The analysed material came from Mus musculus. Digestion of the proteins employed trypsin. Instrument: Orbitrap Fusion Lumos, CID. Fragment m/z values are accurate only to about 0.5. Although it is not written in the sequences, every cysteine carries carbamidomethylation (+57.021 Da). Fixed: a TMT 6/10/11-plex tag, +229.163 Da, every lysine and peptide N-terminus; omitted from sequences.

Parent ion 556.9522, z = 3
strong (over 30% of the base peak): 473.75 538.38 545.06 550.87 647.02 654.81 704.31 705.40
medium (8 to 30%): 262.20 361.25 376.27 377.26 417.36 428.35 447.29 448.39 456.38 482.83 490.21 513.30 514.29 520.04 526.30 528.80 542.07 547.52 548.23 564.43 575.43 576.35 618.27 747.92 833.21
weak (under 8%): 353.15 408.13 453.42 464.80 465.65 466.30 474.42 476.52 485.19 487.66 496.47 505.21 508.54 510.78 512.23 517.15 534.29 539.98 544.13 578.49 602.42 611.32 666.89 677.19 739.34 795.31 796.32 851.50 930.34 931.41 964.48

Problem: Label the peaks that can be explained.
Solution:
y2: 262.20
y3: 361.25
y4: 490.21
y5: 618.27
y6: 705.40
y6 2+: 353.15
y8 2+: 453.42
b3: 564.43
b6: 851.50
b7: 964.48
b7 2+: 482.83
b8 2+: 526.30
b10 2+: 654.81
b11 2+: 704.31
b12 2+: 747.92
b6-H2O 2+: 417.36
b7-H2O 2+: 473.75
p-H2O 3+: 550.87

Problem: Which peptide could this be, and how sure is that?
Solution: CSSLSSLSQEVSR 99%

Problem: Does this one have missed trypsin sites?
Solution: Missed cleavages: none.